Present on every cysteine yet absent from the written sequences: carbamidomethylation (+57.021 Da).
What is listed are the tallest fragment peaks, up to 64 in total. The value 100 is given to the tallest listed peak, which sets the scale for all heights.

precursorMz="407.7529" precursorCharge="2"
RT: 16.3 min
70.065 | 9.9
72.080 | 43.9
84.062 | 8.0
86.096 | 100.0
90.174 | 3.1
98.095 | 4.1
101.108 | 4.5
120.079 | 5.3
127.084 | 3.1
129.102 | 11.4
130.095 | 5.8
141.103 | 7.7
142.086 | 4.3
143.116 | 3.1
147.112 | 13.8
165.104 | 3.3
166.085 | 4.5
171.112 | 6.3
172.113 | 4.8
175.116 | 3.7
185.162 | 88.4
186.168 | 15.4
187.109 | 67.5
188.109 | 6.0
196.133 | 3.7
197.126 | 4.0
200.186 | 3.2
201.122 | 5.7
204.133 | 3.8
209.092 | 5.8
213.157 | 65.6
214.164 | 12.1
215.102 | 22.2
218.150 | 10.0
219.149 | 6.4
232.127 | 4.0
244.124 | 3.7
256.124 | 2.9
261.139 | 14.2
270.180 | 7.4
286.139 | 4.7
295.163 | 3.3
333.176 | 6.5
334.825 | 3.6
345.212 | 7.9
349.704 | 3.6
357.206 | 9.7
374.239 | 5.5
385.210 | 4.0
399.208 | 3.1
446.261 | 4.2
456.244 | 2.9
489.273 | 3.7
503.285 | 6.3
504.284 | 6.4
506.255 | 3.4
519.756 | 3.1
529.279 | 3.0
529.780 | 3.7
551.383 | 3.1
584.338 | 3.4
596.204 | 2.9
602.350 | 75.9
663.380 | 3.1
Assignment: VIVGLDAK
Certainty: very high, 99%
Theoretical neutral mass: 813.4960 Da
Backbone bonds with an ion: 6 of 7
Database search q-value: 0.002
Species: Pseudomonas taiwanensis
Measured neutral mass: 813.491 Da
Order not shown by the fragments: V1-I2
Peak assignments:
- 147.11: y1
- 218.15: y2
- 333.18: y3
- 446.26: y4
- 503.29: y5
- 602.35: y6
- 213.16: b2
- 129.10: y1-H2O
- 201.12: y2-NH3
- 584.34: y6-H2O
- 349.70: y7-NH3++
- 185.16: a2
- 143.12: int. GL-CO
- 171.11: int. GL
- 270.18: int. IVG
- 286.14: int. GLD
- 385.21: int. VGLD
- 72.08: imm V
- 86.10: imm L/I
- 101.11: imm K
- 186.17: a2 M+1

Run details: Sample source (organism): Pseudomonas taiwanensis. Sample conditions: strain: VLB120; material: cells. The protein sample was treated with trypsin for digestion. The instrument in this experiment was 6550 iFunnel Q-TOF LC/MS.